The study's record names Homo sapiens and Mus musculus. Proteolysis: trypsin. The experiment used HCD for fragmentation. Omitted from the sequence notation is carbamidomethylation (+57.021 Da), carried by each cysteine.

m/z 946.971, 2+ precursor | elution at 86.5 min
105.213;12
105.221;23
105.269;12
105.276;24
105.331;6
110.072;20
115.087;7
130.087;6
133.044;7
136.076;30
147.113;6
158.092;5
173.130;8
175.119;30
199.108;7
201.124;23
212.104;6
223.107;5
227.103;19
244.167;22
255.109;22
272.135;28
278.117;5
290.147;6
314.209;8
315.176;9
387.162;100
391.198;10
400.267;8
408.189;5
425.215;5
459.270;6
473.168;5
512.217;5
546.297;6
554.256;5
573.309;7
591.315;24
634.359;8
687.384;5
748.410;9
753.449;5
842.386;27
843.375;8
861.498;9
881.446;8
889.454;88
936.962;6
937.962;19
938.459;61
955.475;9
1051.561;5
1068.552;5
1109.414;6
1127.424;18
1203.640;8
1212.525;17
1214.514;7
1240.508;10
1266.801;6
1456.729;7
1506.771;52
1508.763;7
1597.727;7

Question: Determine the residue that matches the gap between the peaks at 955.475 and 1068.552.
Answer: The two peaks differ by 113.077; this matches leucine or isoleucine (L/I), residue mass 113.084.

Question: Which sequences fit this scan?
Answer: DRDPNNLLISCAVSYR [0.99]

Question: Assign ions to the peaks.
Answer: 175.119 [y1 +R], 425.215 [y3 +SY], 842.386 [y7], 955.475 [y8 +I], 1068.552 [y9 +L], 591.315 [y10++ +L], 1506.771 [y13 +PNN], 889.454 [y15++ +RD], 272.135 [b2 +DR], 387.162 [b3 +D], 938.459 [b8], 1051.561 [b9 +I], 158.092 [y1-NH3], 408.189 [y3-NH3], 255.109 [b2-NH3], 937.962 [p-H2O++], 173.130 [int IS-CO], 201.124 [int IS], 212.104 [int PN], 314.209 [int LIS], 133.044 [imm(C(cam))], 136.076 [imm(Y)]

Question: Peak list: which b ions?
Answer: b2, b3, b8 and b9.

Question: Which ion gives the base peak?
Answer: The signal at m/z 387.162 corresponds to b3, namely the first 3 residues (DRD), charge 1+.

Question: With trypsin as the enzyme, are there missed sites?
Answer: 1 found, after R2.